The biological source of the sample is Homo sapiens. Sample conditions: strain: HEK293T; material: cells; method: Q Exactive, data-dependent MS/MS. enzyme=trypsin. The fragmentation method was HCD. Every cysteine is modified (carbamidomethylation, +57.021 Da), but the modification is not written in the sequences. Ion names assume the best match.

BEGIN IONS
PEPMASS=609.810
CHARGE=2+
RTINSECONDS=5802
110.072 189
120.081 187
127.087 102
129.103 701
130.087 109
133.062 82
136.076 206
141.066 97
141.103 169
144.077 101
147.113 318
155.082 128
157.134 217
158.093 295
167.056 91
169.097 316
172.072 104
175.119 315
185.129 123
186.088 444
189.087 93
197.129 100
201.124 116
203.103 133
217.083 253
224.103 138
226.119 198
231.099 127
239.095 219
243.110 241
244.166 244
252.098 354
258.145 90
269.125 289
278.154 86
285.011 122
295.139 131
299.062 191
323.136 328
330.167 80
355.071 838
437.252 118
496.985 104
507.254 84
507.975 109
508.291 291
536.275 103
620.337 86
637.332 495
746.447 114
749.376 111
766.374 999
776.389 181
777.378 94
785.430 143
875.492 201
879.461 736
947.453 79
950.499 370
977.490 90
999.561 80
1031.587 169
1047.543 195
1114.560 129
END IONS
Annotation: 175.119 y1 +R, 437.252 y3 +YV, 508.291 y4 +A, 637.332 y5 +E, 766.374 y6 +Q[+0.9840], 879.461 y7 +L, 950.499 y8 +A, 1047.543 y9 +P, 172.072 b2 +NG, 269.125 b3 +P, 158.093 y1-NH3, 252.098 b3-NH3, 323.136 b4-NH3, 144.077 a2, 226.119 internal GPA, 136.076 imm(Y)
First choice: NGPALQ[+0.9840]EAYVR (99%)
Order not fixed by the main ion series: N1-G2, Y9-V10